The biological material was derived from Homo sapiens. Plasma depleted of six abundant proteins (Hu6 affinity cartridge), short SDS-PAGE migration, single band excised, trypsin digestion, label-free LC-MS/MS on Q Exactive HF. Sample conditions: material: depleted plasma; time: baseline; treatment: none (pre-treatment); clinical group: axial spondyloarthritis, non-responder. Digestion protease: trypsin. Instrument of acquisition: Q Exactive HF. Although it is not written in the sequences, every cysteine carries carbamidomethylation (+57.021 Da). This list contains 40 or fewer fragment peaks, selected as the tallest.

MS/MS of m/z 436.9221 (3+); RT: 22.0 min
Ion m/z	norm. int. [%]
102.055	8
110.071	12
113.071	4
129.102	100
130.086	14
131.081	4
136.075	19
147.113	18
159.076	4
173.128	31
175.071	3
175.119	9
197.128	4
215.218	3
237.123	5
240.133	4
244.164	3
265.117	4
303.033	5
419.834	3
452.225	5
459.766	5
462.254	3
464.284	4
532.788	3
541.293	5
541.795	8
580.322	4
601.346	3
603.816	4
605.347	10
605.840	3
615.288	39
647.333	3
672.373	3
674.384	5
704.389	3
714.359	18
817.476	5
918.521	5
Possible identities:
* VKYTLNKN(+0.98)SLK: high, 90%
PTMs: deamidation on N8
Calculated monoisotopic mass: 1307.7449 Da
Protein match: Apolipoprotein B-100 (APOB, P04114)
Residues: 1285-1295
Organism: Homo sapiens
Neutral mass: 1307.744 Da
Stretches of unproven order: N6-K7, N8-L10
Marked peaks: {"y1-H2O": 129.102, "y1-NH3": 130.086, "imm. Y": 136.075, "y1": 147.113, "y8++": 459.766, "y4": 462.254, "y9-NH3++": 532.788, "y9++": 541.293, "y10++": 605.347, "y6": 704.389, "y7": 817.476, "y8": 918.521}